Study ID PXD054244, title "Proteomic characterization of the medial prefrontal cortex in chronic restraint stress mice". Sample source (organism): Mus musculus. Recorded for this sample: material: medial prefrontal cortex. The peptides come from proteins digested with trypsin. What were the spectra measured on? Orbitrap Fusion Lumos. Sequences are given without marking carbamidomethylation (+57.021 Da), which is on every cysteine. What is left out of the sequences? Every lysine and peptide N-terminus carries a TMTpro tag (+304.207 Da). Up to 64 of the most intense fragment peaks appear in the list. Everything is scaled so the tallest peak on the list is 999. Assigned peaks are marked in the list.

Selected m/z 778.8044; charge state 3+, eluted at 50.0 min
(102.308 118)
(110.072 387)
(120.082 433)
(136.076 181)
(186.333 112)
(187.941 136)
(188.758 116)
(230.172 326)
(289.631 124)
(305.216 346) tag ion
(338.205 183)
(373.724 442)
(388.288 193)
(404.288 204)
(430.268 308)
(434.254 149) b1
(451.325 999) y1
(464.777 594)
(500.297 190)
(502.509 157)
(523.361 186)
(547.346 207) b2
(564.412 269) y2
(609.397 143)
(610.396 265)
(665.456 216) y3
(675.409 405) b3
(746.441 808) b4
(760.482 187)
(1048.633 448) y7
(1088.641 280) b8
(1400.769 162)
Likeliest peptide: ELQALSAAVVPSAQTLK 0.99
Precursor error: +4.2 ppm
Explained intensity: 45%
Bonds covered: 9 of 16
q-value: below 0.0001
Species: Mus musculus
Observed mass: 2333.391 Da
Residues whose order the peaks leave open: L5-A8, P11-Q14